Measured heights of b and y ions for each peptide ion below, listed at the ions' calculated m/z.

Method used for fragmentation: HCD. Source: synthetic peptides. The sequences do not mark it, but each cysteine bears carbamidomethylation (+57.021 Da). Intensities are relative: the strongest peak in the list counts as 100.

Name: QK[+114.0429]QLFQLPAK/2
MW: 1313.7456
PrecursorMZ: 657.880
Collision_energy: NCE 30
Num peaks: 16
147.113 14 y1
218.150 9 y2
315.203 100 y3
371.204 10 b2
428.287 21 y4
499.262 4 b3
556.345 14 y5
593.851 3 y9++
612.346 4 b4
703.414 29 y6
759.415 2 b5
816.498 20 y7
887.473 2 b6
944.556 22 y8
1000.557 3 b7
1186.694 1 y9

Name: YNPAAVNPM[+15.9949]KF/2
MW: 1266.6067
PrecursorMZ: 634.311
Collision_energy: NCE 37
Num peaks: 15
166.086 18 y1
278.114 61 b2
294.181 40 y2
375.166 4 b3
441.217 13 y3
446.203 4 b4
495.758 53 y9++
517.241 3 b5
538.269 100 y4
616.309 7 b6
652.312 34 y5
751.381 13 y6
822.418 27 y7
893.455 26 y8
990.508 29 y9

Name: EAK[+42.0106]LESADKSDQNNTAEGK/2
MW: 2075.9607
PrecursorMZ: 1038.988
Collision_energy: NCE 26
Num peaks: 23
204.134 75 y2
333.177 54 y3
371.193 100 b3
404.214 65 y4
484.277 44 b4
505.262 20 y5
613.319 42 b5
733.348 15 y7
853.895 23 y16++
861.406 54 y8
886.415 22 b8
937.424 14 b17++
938.948 62 y17++
976.433 18 y9
1014.510 18 b9
1063.465 61 y10
1191.560 55 y11
1216.569 49 b11
1306.587 43 y12
1377.624 15 y13
1464.656 60 y14
1593.699 26 y15
1706.783 21 y16

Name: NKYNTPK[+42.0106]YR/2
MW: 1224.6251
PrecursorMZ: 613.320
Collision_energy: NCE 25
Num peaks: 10
175.119 5 y1
243.145 33 b2
406.208 24 b3
520.251 5 b4
556.298 21 y8++
621.299 9 b5
706.388 19 y5
820.431 56 y6
983.495 100 y7
1051.521 1 b8

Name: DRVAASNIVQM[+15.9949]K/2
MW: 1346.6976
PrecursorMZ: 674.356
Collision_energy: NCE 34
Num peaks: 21
147.113 26 y1
272.135 6 b2
294.148 51 y2
357.680 9 b7++
371.204 3 b3
414.222 20 b8++
422.207 14 y3
442.241 6 b4
463.756 14 b9++
513.278 11 b5
521.275 14 y4
527.786 3 b10++
600.310 11 b6
601.303 3 b11++
616.843 23 y11++
714.353 80 b7
827.437 94 b8
926.505 100 b9
977.508 3 y9
1054.564 60 b10
1201.599 3 b11

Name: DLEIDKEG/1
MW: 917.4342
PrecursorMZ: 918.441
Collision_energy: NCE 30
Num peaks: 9
229.118 59 b2
333.177 35 y3
358.161 100 b3
448.204 27 y4
471.245 15 b4
561.288 14 y5
586.272 9 b5
690.330 7 y6
843.409 33 b7